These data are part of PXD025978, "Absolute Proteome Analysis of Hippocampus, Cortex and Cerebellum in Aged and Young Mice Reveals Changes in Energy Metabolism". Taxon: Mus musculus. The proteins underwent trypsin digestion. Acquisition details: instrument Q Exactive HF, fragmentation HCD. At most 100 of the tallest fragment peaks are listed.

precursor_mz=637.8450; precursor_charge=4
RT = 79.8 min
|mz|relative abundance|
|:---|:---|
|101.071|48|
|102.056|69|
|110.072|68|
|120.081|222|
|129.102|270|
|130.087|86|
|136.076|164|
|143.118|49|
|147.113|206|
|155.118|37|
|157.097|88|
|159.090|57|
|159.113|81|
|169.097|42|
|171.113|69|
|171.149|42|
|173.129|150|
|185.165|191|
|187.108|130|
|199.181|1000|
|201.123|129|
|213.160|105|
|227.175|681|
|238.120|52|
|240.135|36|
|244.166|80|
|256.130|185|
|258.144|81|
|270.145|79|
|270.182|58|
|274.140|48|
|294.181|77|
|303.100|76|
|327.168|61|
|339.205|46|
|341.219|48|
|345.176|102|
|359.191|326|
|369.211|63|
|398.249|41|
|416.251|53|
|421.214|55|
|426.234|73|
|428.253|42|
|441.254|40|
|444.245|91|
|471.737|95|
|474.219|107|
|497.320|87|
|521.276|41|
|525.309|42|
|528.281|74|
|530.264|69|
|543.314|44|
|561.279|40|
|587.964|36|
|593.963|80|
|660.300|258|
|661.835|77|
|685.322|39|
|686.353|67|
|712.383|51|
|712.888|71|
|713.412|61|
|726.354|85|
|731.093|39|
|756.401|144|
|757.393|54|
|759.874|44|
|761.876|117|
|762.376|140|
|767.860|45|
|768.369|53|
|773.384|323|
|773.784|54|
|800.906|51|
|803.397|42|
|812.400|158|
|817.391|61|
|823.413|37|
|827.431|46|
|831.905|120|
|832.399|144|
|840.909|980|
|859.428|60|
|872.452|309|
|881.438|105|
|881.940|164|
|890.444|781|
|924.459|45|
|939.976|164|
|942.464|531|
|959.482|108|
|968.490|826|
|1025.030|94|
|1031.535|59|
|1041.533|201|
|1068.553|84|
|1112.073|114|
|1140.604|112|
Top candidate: LLVSSIGVVGTAEQNRTHSASFFK
How sure: very strong, 99%
Close rivals: none close
Modified residues: none; Chemical formula: C113H182N32O35; Monoisotopic mass: 2547.3445 Da; Mass error: +2.5 ppm; Explained intensity: 65%; Backbone bonds with an ion: 19 of 23; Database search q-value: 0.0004
Explained peaks:
* 101.071 = Imm-Q
* 102.056 = Imm-E
* 110.072 = Imm-H
* 120.081 = Imm-F
* 129.102 = y1-18
* 130.087 = y1-17
* 143.118 = internal-IG-28
* 147.113 = y1
* 157.097 = internal-GV
* 159.113 = internal-VS-28
* 169.097 = internal-VS-18
* 171.113 = internal-IG
* 173.129 = internal-SI-28
* 185.165 = internal-LV-28
* 187.108 = internal-VS
* 199.181 = a2
* 201.123 = internal-SI
* 213.160 = internal-LV
* 227.175 = b2
* 240.135 = internal-SIG-18
* 256.130 = y4-17^2
* 258.144 = internal-SIG
* 270.182 = internal-IGV
* 274.140 = internal-VSS
* 294.181 = y2
* 345.176 = internal-SSIG
* 441.254 = y3
* 528.281 = y4
* 593.963 = y16^3
* 661.835 = y11^2
* 686.353 = y6
* 726.354 = y12^2
* 761.876 = y13^2
* 762.376 = y13^2 isotope
* 803.397 = y14-18^2
* 812.400 = y14^2
* 823.413 = y7
* 831.905 = y15-18^2
* 832.399 = y15-17^2
* 840.909 = y15^2
* 881.438 = y16-18^2
* 881.940 = y16-18^2 isotope
* 890.444 = y16^2
* 924.459 = y8
* 939.976 = y17^2
* 959.482 = y18-18^2
* 968.490 = y18^2
* 1025.030 = y19^2
* 1068.553 = y20^2
* 1112.073 = y21^2